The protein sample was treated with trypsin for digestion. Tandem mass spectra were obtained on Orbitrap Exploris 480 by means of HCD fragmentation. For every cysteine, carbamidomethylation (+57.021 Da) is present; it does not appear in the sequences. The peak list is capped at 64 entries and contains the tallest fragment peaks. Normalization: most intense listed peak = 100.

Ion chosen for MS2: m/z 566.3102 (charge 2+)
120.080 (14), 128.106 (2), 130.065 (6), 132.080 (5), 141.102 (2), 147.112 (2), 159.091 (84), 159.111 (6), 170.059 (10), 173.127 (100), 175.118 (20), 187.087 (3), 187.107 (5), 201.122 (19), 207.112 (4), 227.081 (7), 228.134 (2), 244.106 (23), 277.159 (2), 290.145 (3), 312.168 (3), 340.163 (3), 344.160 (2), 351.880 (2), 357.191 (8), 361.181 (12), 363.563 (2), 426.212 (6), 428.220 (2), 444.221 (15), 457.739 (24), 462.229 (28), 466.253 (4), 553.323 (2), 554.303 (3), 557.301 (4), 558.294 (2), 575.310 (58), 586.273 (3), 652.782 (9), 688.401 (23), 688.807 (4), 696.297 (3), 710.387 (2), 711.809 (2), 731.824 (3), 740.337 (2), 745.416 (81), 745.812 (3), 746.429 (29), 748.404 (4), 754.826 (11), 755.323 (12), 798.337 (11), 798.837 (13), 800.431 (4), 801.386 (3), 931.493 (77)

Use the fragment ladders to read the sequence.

The precursor's neutral mass is 1130.606 Da, given m/z 566.3102 and charge 2+.

Stepping through the y ions from the C-terminus, beginning from water plus a proton (19.018):
y1 175.118: +156.100 = R
y2 290.145: +115.027 = D
y3 361.181: +71.036 = A
y4 462.229: +101.048 = T
y5 575.310: +113.081 = L/I
y6 688.401: +113.091 = L/I
y7 745.416: +57.015 = G
y8 931.493: +186.077 = W
How far from the last y ion to MH+? 200.12 = a gap that fits L/I + S, or T + V (order open)

b series | from N-terminus | start H+ (1.007):
b2 201.122: +200.115 = a gap that fits L/I + S, or T + V (order open)
b4 444.221: +243.099 = a gap that fits D + Q, or E + N, or G + W (order open)
b5 557.301: +113.080 = L/I

So far the sequence reads [200.115]WGLLTADR, with masses in place of the unread parts. Leu and Ile weigh the same, so both are written L.

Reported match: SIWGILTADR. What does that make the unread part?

200.115: SI, 200.116 by calculation
Calculated mass 1130.608 Da; observed 1130.606 Da.

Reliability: 99%
Labelled peaks: 175.12: y1, 290.15: y2, 361.18: y3, 462.23: y4, 575.31: y5, 688.40: y6, 745.42: y7, 931.49: y8, 466.25: y8++, 201.12: b2, 444.22: b4, 557.30: b5, 457.74: y8-NH3++, 426.21: b4-H2O, 173.13: a2, 244.11: internal-WG, 357.19: internal-IWG, 159.09: immonium W